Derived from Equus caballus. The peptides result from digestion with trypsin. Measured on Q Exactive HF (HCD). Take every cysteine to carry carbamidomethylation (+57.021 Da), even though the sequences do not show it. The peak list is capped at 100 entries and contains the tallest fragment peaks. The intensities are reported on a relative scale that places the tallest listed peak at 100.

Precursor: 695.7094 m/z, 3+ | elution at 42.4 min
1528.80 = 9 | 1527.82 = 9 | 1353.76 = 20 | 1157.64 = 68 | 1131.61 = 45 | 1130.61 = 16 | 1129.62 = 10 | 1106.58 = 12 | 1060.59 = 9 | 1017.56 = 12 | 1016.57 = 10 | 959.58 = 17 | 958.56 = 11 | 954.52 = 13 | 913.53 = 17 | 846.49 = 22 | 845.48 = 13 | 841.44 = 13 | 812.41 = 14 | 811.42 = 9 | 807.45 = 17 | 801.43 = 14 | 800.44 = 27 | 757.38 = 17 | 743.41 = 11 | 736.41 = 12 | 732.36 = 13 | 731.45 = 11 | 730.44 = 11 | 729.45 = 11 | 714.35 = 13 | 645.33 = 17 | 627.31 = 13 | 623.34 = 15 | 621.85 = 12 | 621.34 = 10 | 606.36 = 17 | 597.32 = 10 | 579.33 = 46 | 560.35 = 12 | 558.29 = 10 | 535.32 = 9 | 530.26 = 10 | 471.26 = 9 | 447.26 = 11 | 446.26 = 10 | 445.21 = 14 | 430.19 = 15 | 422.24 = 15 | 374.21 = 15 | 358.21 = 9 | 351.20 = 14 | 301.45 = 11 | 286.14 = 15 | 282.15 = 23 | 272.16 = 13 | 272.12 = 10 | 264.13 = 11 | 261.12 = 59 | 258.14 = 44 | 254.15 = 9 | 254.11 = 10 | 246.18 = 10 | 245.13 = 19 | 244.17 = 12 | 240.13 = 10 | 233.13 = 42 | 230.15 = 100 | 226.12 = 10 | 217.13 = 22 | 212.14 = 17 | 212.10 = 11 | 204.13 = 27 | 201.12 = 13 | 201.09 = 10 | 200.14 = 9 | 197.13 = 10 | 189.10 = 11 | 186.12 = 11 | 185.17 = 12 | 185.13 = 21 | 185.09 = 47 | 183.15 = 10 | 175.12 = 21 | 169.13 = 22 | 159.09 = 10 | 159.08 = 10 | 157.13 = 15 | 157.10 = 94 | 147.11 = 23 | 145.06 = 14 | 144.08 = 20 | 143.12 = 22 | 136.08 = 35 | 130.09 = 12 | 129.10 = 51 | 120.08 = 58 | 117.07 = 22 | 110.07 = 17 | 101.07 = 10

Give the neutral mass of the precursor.
Mass (neutral) 2084.106 Da, computed as (m/z − 1.00728) × 3.

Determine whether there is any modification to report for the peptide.
No, there is none to report.

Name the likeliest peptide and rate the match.
- SPPYISSPVPFLGHAIAFGK - near certain, 99%

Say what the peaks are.
110.07 imm. H | 120.08 imm. F | 129.10 y1-H2O | 130.09 y1-NH3 | 136.08 imm. Y | 147.11 y1 | 157.10 a2 | 185.09 b2 | 186.12 y2-H2O | 204.13 y2 | 254.11 internal SSP-H2O | 254.15 a3 | 264.13 b3-H2O | 272.12 internal SSP | 282.15 b3 | 351.20 y3 | 358.21 internal PFL | 374.21 internal PYI | 422.24 y4 | 445.21 b4 | 471.26 internal PPYI | 535.32 y5 | 558.29 b5 | 579.33 y11^2 | 606.36 y6 | 627.31 b6-H2O | 645.33 b6 | 714.35 b7-H2O | 732.36 b7 | 743.41 y7 | 800.44 y8 | 913.53 y9 | 1060.59 y10 | 1157.64 y11 | 1353.76 y13 | 1527.82 y15

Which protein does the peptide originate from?
Lanosterol 14-alpha demethylase (CYP51A1, A0A3Q2I212), residues 136 to 155.